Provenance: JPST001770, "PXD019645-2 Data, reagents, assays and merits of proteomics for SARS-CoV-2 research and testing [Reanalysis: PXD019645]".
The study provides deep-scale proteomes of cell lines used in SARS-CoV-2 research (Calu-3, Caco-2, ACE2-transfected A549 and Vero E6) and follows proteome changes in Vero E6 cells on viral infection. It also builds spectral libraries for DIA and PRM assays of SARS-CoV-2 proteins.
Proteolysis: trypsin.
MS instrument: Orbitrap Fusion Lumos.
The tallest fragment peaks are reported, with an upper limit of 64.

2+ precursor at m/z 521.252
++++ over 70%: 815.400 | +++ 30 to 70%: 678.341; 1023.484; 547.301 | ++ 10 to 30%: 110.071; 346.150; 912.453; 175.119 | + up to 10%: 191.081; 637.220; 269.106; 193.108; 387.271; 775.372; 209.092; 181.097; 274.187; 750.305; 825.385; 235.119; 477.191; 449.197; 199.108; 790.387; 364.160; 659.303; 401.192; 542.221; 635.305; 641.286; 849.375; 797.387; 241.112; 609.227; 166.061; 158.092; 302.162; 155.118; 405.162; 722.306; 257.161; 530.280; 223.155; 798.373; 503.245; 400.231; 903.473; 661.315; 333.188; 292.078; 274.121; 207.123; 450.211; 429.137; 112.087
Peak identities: 110.071 immonium H; 112.087 immonium R-NH3; 158.092 y(1)-NH3; 175.119 y(1); 199.108 a(2); 207.123 int. PH-CO; 209.092 b(2)-H2O; 235.119 int. PH; 241.112 int. HM-CO; 257.161 y(2)-NH3; 269.106 int. HM; 274.121 int. C[+57.0215]L; 274.187 y(2); 292.078 int. MC[+57.0215]; 346.150 b(3)-H2O; 364.160 b(3); 387.271 y(3); 405.162 int. MC[+57.0215]L; 429.137 int. HMC[+57.0215]; 477.191 b(4)-H2O; 530.280 y(4)-NH3; 542.221 int. HMC[+57.0215]L; 547.301 y(4); 637.220 b(5)-H2O; 661.315 y(5)-NH3; 678.341 y(5); 750.305 b(6)-H2O; 798.373 y(6)-NH3; 815.400 y(6); 849.375 b(7)-H2O; 912.453 y(7)
Best hit: EPHMC[+57.0215]LVR (prob. 0.99)
Mods: carbamidomethylation on C5
Chemical formula: C43H72N14O12S2
Monoisotopic mass: 1040.4896 Da
Backbone bonds with an ion: 7 of 7
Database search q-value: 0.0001
Observed mass: 1040.489 Da
Order not fixed by the main ion series: none